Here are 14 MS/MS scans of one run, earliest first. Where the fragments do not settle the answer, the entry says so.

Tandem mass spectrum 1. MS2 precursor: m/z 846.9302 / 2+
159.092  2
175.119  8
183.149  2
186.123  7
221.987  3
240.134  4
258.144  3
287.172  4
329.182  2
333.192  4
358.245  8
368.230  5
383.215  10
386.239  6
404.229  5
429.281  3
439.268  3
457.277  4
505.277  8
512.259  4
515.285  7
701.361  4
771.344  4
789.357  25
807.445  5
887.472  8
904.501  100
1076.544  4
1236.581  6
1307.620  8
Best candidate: KGTVAC(cam)GDPPVVEHAR
Est. probability: 99%
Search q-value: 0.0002
Protein: Aggrecan core protein (ACAN, F7C3C6)
Taxon: Equus caballus
Annotated peaks: 175.119 (y1); 186.123 (b2); 240.134 (int GTV-H2O); 258.144 (int GTV); 287.172 (b3); 329.182 (int GTVA); 358.245 (a4); 368.230 (b4-H2O); 383.215 (y3); 386.239 (b4); 429.281 (a5); 439.268 (b5-H2O); 457.277 (b5); 512.259 (y4); 771.344 (b8-H2O); 789.357 (b8); 807.445 (y7); 887.472 (y8-NH3); 904.501 (y8); 1076.544 (y10); 1236.581 (y11); 1307.620 (y12)

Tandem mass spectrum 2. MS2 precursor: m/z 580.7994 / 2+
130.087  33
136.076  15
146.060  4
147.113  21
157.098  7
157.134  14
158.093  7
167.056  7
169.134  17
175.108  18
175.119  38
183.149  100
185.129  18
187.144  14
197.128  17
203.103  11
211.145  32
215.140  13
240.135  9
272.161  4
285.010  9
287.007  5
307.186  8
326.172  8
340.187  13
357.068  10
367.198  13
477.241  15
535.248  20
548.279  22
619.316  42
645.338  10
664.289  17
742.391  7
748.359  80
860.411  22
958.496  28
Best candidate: TTPIEAASSGAR
Est. probability: 99%
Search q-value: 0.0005
Protein: Hematopoietic cell-specific Lyn substrate 1 (HCLS1, A0A9L0TC63)
Taxon: Equus caballus
Annotated peaks: 158.093 (y1-NH3); 175.108 (a2); 175.119 (y1); 203.103 (b2); 272.161 (a3); 340.187 (int PIE); 477.241 (y5); 548.279 (y6); 619.316 (y7); 748.359 (y8); 958.496 (y10)

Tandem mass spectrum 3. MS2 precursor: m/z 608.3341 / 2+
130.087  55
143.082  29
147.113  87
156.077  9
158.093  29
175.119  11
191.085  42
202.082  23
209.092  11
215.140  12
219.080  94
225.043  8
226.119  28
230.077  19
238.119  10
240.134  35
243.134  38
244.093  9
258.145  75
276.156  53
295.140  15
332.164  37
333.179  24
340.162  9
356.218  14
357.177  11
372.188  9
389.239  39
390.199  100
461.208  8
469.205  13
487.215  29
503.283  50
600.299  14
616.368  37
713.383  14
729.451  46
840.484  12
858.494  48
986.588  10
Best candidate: KNEDLLNEIK
Est. probability: 65%
Alternatives: KNEDLLNIEK (30%)
The order of two neighbouring residues is in doubt.
Annotated peaks (top candidate): 130.087 (y1-NH3); 147.113 (y1); 226.119 (b2-NH3); 357.177 (int LNE); 372.188 (b3); 389.239 (y3); 469.205 (b4-H2O); 487.215 (b4); 503.283 (y4); 600.299 (b5); 616.368 (y5); 713.383 (b6); 729.451 (y6)

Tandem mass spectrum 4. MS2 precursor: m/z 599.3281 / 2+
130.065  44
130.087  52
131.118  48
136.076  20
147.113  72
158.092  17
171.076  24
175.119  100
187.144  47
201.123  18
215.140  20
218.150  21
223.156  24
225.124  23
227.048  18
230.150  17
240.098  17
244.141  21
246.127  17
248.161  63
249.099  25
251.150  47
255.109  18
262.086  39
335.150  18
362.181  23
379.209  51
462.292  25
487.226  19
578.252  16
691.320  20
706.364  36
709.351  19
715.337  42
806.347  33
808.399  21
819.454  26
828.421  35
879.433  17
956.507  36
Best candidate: LQHLEDTLTK
Est. probability: 99%
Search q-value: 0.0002
Annotated peaks: 130.087 (y1-NH3); 147.113 (y1); 225.124 (b2-NH3); 230.150 (y2-H2O); 248.161 (y2); 362.181 (b3-NH3); 379.209 (b3); 462.292 (y4); 706.364 (y6); 819.454 (y7); 956.507 (y8)

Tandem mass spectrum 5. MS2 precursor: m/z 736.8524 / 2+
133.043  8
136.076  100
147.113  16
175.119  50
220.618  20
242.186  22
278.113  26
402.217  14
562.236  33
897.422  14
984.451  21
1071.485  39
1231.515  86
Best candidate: LKC(cam)SSFQNFGER
Est. probability: 90%
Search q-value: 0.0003
Protein: Albumin (ALB, P35747)
Taxon: Equus caballus
Annotated peaks: 133.043 (imm(C(cam))); 175.119 (y1); 242.186 (b2); 402.217 (b3); 897.422 (y7); 984.451 (y8); 1071.485 (y9); 1231.515 (y10)

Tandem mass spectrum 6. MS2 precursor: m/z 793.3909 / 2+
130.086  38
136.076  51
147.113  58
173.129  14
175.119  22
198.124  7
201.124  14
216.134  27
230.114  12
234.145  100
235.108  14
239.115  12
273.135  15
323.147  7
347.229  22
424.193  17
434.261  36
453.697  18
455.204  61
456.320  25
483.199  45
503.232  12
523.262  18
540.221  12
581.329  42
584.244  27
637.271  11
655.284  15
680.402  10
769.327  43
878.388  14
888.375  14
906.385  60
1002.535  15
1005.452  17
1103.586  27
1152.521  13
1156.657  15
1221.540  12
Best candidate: (pyro)-QAYHTANHVFSLSK
Est. probability: 99%
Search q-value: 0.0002
Protein: Alpha-2-macroglobulin (A2M, F6QAD8)
Taxon: Equus caballus
Annotated peaks: 130.086 (y1-NH3); 136.076 (imm(Y)); 147.113 (y1); 173.129 (int SL-CO); 201.124 (int SL); 216.134 (y2-H2O); 234.145 (y2); 235.108 (int AY); 239.115 (int HT); 323.147 (int ANH); 347.229 (y3); 424.193 (int HTAN); 434.261 (y4); 453.697 (b8++); 455.204 (a4); 483.199 (b4); 503.232 (b9++); 581.329 (y5); 584.244 (b5); 637.271 (b6-H2O); 655.284 (b6); 680.402 (y6); 769.327 (b7); 878.388 (a8); 888.375 (b8-H2O); 906.385 (b8); 1002.535 (y9); 1005.452 (b9); 1103.586 (y10); 1152.521 (b10); 1221.540 (b11-H2O)

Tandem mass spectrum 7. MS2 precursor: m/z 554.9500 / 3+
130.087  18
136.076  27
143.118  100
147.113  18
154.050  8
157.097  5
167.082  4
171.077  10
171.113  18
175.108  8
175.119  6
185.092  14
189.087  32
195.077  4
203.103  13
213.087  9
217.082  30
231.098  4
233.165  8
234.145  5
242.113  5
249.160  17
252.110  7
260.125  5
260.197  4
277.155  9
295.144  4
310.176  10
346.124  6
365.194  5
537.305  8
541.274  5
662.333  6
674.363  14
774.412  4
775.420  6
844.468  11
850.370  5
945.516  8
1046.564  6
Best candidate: GISEETTTGIHNLYK
Est. probability: 99%
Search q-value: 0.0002
Protein: Adenosylhomocysteinase (F6VIG9)
Taxon: Equus caballus
Annotated peaks: 130.087 (y1-NH3); 136.076 (imm(Y)); 143.118 (a2); 147.113 (y1); 171.113 (b2); 175.108 (int TT-CO); 185.092 (int TT-H2O); 189.087 (int SE-CO); 203.103 (int TT); 213.087 (int ET-H2O); 217.082 (int SE); 231.098 (int ET); 242.113 (int TTG-H2O); 249.160 (int LY-CO); 252.110 (int HN); 260.125 (int TTG); 277.155 (int LY); 310.176 (y2); 346.124 (int SEE); 365.194 (int IHN); 537.305 (y4); 674.363 (y5); 844.468 (y7); 945.516 (y8); 1046.564 (y9)

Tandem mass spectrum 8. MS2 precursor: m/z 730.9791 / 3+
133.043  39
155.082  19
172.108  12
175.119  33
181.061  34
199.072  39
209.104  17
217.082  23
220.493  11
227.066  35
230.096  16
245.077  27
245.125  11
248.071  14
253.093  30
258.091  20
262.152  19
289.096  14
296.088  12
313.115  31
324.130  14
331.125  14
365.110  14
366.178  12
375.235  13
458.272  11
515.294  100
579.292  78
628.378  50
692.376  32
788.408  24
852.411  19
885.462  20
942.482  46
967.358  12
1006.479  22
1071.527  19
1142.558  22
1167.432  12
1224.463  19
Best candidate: EDSC(cam)QLDHAEGPC(cam)LGM(ox)ISR
Est. probability: 90%
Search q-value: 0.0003
Protein: Protein AMBP (AMBP, A0A5F5PEG5)
Taxon: Equus caballus
Annotated peaks: 133.043 (imm(C(cam))); 175.119 (y1); 217.082 (a2); 227.066 (b2-H2O); 245.077 (b2); 245.125 (y2-NH3); 262.152 (y2); 324.130 (int DHA); 366.178 (int LDH); 375.235 (y3); 458.272 (y4-CH4SO); 515.294 (y5-CH4SO); 579.292 (y5); 628.378 (y6-CH4SO); 692.376 (y6); 788.408 (y7-CH4SO); 852.411 (y7); 885.462 (y8-CH4SO); 942.482 (y9-CH4SO); 967.358 (b8-H2O); 1006.479 (y9); 1071.527 (y10-CH4SO); 1142.558 (y11-CH4SO); 1167.432 (b10-H2O); 1224.463 (b11-H2O)

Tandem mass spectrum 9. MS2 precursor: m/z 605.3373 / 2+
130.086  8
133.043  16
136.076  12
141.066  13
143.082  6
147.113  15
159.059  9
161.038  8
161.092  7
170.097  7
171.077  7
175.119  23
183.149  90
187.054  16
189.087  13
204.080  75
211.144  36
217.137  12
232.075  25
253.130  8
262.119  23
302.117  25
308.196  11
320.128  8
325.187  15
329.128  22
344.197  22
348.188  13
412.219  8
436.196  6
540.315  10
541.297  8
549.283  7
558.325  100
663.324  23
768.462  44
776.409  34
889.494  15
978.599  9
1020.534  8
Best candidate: C(cam)APLPLPLNSK
Est. probability: 99%
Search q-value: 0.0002
Protein: Coagulation factor XIII B chain (F13B, A0A9L0S2P1)
Taxon: Equus caballus
Annotated peaks: 130.086 (y1-NH3); 133.043 (a1); 147.113 (y1); 183.149 (int PL-CO); 204.080 (a2); 211.144 (int PL); 232.075 (b2); 308.196 (int PLP); 325.187 (int PLN); 329.128 (b3); 348.188 (y3); 412.219 (int PLNS); 540.315 (y5-H2O); 541.297 (y5-NH3); 558.325 (y5); 768.462 (y7); 978.599 (y9)
Another precursor seems to contribute: STMILNLC(cam)TR (2+, m/z 604.81): 175.119 (y1); 189.087 (b2); 320.128 (b3); 436.196 (y3); 549.283 (y4); 663.324 (y5); 776.409 (y6); 889.494 (y7); 1020.534 (y8)

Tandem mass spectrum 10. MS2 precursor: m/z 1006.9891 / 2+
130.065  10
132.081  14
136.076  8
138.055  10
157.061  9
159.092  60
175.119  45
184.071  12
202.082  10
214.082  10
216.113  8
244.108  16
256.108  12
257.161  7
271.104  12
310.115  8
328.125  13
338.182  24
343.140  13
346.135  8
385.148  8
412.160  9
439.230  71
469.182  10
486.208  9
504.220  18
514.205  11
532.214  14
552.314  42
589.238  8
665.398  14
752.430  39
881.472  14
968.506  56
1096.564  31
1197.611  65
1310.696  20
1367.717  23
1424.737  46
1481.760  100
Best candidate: GGSSGWGGGLTQSESIITYR
Est. probability: 99%
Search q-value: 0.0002
Protein: Complement C8 alpha chain (C8A, A0A5F5PQS3)
Taxon: Equus caballus
Annotated peaks: 136.076 (imm(Y)); 159.092 (imm(W)); 175.119 (y1); 184.071 (b3-H2O); 202.082 (b3); 216.113 (int GW-CO); 244.108 (int GW); 271.104 (b4-H2O); 328.125 (b5-H2O); 338.182 (y2); 346.135 (b5); 439.230 (y3); 504.220 (a6); 514.205 (b6-H2O); 532.214 (b6); 552.314 (y4); 589.238 (b7); 665.398 (y5); 752.430 (y6); 881.472 (y7); 968.506 (y8); 1096.564 (y9); 1197.611 (y10); 1310.696 (y11); 1367.717 (y12); 1424.737 (y13); 1481.760 (y14)

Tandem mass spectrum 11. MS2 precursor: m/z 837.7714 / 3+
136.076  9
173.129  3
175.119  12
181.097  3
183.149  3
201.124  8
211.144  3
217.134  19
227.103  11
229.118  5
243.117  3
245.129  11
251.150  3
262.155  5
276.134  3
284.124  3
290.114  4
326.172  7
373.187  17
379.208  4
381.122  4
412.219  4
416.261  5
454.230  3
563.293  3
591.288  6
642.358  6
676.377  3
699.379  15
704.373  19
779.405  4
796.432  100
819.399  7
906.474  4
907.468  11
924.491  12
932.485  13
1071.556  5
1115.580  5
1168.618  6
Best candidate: LDPEVQHLPLSNPFQPGPEQLR
Est. probability: 99%
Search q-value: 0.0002
Protein: Cell growth regulator with EF hand domain protein 1 (CGREF1, F6RYJ8)
Taxon: Equus caballus
Annotated peaks: 175.119 (y1); 183.149 (int LP-CO); 201.124 (a2); 211.144 (int LP); 217.134 (int PF-CO); 227.103 (int PE); 229.118 (b2); 245.129 (int PF); 251.150 (int HL); 276.134 (int FQ); 284.124 (int GPE); 326.172 (b3); 373.187 (int PFQ); 379.208 (int QHL); 412.219 (int PLSN); 416.261 (y3); 454.230 (int PEVQ); 591.288 (int PEVQH); 642.358 (y5); 699.379 (y6); 704.373 (int PEVQHL); 779.405 (y7-NH3); 796.432 (y7); 819.399 (b7); 906.474 (y8-H2O); 907.468 (y8-NH3); 924.491 (y8); 932.485 (b8); 1071.556 (y9); 1168.618 (y10)

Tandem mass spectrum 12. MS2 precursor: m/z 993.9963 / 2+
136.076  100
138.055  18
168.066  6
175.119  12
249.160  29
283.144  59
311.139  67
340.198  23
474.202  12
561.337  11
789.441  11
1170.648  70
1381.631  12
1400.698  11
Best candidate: FYYIDDPNGLEVTITAR
Est. probability: 90%
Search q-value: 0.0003
Protein: Complement C3 (C3, A0A9L0RG95)
Taxon: Equus caballus
Annotated peaks: 136.076 (imm(Y)); 175.119 (y1); 283.144 (a2); 311.139 (b2); 474.202 (b3); 561.337 (y5); 789.441 (y7); 1170.648 (y11); 1400.698 (y13)

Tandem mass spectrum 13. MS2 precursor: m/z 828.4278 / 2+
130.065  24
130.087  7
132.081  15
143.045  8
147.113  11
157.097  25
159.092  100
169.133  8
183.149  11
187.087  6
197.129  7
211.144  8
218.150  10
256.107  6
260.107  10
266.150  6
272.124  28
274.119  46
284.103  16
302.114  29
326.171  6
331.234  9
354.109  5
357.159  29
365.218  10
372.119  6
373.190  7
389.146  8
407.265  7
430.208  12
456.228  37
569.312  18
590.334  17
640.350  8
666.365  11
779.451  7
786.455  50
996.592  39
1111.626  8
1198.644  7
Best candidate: GVDWSDPLPVC(cam)VIAK
Est. probability: 99%
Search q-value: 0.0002
Protein: Complement component 4 binding protein alpha (C4BPA, A0A3Q2HVB6)
Taxon: Equus caballus
Annotated peaks: 130.087 (y1-NH3); 147.113 (y1); 157.097 (b2); 159.092 (imm(W)); 169.133 (int PV-CO); 183.149 (int PL-CO); 197.129 (int PV); 211.144 (int PL); 218.150 (y2); 256.107 (int WS-H2O); 260.107 (int VC(cam)); 272.124 (b3); 274.119 (int WS); 302.114 (int DW); 326.171 (int DPL); 331.234 (y3); 357.159 (int PVC(cam)); 373.190 (int C(cam)VI); 389.146 (int DWS); 407.265 (int PLPV); 456.228 (int PVC(cam)V); 569.312 (int PVC(cam)VI); 590.334 (y5); 640.350 (int PVC(cam)VIA); 666.365 (int PLPVC(cam)V); 786.455 (y7); 996.592 (y9); 1111.626 (y10); 1198.644 (y11)

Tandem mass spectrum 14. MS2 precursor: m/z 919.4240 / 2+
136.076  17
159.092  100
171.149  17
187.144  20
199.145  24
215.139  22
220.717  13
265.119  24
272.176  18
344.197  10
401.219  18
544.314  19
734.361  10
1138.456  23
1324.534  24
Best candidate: TLWLWEC(cam)DITAGGC(cam)R
Est. probability: 90%
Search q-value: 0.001
Protein: Ribonuclease inhibitor (RNH1, A0A3Q2GW51)
Taxon: Equus caballus
Annotated peaks: 159.092 (imm(W)); 187.144 (a2); 215.139 (b2); 401.219 (b3); 734.361 (y7); 1138.456 (y10); 1324.534 (y11)

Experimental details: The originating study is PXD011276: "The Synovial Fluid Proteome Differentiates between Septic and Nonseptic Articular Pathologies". organism=Equus caballus. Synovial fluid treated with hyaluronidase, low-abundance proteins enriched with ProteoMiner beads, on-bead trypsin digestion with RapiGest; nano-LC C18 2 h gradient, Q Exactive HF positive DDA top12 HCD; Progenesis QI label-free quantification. Recorded for this sample: material: synovial fluid; health: healthy; collection: post mortem, abattoir; extract: ProteoMiner low-abundance protein enrichment, on-bead tryptic digest. Protease: trypsin.